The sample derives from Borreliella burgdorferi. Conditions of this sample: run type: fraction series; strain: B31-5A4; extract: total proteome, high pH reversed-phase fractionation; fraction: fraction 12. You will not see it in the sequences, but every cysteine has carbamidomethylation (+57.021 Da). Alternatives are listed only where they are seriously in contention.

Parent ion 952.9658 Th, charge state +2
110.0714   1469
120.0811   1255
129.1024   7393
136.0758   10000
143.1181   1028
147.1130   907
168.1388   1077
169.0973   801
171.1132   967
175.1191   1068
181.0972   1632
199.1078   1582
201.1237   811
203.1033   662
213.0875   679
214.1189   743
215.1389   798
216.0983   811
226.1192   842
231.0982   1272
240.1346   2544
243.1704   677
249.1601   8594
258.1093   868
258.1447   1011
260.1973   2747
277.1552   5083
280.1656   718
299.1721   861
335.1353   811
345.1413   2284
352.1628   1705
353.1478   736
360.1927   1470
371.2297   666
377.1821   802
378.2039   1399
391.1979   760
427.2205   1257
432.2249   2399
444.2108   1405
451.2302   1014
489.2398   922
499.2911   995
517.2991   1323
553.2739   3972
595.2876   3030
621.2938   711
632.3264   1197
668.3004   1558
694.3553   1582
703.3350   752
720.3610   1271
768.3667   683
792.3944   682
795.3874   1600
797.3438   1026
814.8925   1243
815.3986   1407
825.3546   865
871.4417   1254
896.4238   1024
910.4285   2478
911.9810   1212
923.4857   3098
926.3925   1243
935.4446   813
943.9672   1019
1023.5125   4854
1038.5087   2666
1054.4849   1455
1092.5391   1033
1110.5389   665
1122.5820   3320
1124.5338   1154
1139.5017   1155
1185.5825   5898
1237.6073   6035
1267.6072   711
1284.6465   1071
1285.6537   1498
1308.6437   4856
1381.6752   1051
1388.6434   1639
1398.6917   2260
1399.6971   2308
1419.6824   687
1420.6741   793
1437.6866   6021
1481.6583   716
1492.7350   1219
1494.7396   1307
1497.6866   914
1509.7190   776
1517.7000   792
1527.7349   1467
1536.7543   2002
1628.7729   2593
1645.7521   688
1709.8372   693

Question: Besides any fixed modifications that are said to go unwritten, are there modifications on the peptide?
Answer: Yes, record deamidation on N8.

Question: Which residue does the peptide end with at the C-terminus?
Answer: Leucine or isoleucine, written L/I.

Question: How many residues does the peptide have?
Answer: A total of 15 residues.

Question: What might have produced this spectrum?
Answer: {"YLTENVFN[+0.9840]KYDQEKL": 0.99}

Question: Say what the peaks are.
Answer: 136.08 [imm. Y], 249.16 [a2], 1185.58 [y9], 277.16 [b2], 923.49 [y7], 260.20 [y2], 1038.51 [y8], 1628.77 [y13], 1399.70 [y11 isotope], 345.14 [int TEN], 1398.69 [y11], 1388.64 [b11], 795.39 [y6], 1285.65 [y10 isotope], 360.19 [b3-H2O], 1527.73 [y12], 815.40 [y13 2+ isotope], 444.21 [int TENV], 378.20 [b3], 517.30 [y4], 720.36 [b6], 120.08 [imm. F], 871.44 [y14 2+], 814.89 [y13 2+], 632.33 [y5], 1284.65 [y10], 1381.68 [y11-NH3], 1092.54 [b9-H2O], 943.97 [p-H2O 2+], 499.29 [y4-H2O], 489.24 [b4-H2O], 1509.72 [y12-H2O], 391.20 [int FN[+0.9840]K], 703.34 [b6-NH3], 621.29 [b5], 1267.61 [y10-NH3], 1645.75 [b13], 243.17 [y2-NH3], 371.23 [y3-H2O], 1110.54 [b9]

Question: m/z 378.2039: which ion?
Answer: mz=378.2039; ion=b3; description=the first 3 residues (YLT), charge 1+

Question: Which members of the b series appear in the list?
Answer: b2, b3, b5, b6, b9, b11 and b13.

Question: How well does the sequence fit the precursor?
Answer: The calculated value is m/z 952.9675, and the resulting error is -1.7 ppm.